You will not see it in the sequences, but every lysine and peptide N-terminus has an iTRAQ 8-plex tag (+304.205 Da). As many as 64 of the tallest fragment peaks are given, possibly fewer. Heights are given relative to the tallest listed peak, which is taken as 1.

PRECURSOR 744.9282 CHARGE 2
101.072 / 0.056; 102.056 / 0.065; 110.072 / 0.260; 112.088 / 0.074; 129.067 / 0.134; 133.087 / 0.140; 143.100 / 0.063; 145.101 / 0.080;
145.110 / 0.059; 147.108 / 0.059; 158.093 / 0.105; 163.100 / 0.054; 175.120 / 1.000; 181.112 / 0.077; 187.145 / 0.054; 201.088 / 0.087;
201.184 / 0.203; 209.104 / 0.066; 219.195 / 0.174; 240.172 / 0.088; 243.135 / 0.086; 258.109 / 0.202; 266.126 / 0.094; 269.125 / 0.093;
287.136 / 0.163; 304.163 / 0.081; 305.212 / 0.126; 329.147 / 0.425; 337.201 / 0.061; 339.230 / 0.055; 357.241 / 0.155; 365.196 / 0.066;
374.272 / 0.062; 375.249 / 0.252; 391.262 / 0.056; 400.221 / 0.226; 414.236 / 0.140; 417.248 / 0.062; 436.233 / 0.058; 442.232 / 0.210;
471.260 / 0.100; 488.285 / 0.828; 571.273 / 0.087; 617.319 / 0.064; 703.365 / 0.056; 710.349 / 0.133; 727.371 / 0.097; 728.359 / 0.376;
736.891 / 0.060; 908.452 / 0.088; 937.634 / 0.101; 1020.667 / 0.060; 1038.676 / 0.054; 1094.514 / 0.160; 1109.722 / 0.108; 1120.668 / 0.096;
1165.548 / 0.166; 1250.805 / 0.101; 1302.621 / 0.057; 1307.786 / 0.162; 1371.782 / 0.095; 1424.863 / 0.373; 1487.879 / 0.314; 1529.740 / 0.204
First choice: KTVTAM(+15.99)DV
ID confidence: uncertain
Close rivals: none
Measured neutral mass: 1487.842 Da
Peaks accounted for:
b7-CH4SO	1307.79
tag ion	305.21
b5	1109.72
b3	937.63
b7	1371.78
b4-H2O	1020.67
b4	1038.68

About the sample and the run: The biological material was derived from Homo sapiens. Sample details: material: wound scraping; clinical group: neuropathic diabetic foot ulcer. Cleaved with trypsin. The instrument in this experiment was Q Exactive. Fragment m/z values are singly charged equivalents where a charge could be assigned, and as recorded otherwise.